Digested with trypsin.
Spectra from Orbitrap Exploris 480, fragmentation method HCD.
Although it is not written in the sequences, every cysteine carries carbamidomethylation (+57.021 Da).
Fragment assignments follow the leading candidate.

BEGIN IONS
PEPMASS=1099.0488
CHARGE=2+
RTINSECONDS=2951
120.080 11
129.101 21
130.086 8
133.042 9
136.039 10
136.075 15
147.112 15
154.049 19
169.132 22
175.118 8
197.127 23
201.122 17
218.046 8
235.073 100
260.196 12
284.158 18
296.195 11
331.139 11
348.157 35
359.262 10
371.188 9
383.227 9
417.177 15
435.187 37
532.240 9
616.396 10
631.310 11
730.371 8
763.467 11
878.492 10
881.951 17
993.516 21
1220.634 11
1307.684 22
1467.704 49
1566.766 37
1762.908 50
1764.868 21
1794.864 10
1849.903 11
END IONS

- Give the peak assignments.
  147.11 is y1, 260.20 is y2, 359.26 is y3, 616.40 is y6, 763.47 is y7, 878.49 is y8, 993.52 is y9, 1220.63 is y11, 1307.68 is y12, 1467.70 is y13, 1566.77 is y14, 1762.91 is y16, 881.95 is y16++, 1849.90 is y17, 235.07 is b2, 348.16 is b3, 435.19 is b4, 532.24 is b5, 631.31 is b6, 730.37 is b7, 129.10 is y1-H2O, 130.09 is y1-NH3, 284.16 is b3-CH4SO, 371.19 is b4-CH4SO, 417.18 is b4-H2O, 169.13 is PV-CO internal, 197.13 is PV internal, 201.12 is IS internal, 296.20 is PVV internal, 383.23 is SPVV internal, 120.08 is imm(F), 133.04 is imm(C(cam))

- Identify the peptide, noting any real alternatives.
  SM[+15.9949]ISPVVCSNIDDFSGLVIK, confident

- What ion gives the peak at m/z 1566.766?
  You are looking at y14 at m/z 1566.766, which corresponds to the last 14 residues (VCSNIDDFSGLVIK), charge 1+.

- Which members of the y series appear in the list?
  y1, y2, y3, y6, y7, y8, y9, y11, y12, y13, y14, y16 and y17.

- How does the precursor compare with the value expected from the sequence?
  Expected m/z 1099.0476; deviation +1.1 ppm.

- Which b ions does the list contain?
  b2, b3, b4, b5, b6 and b7.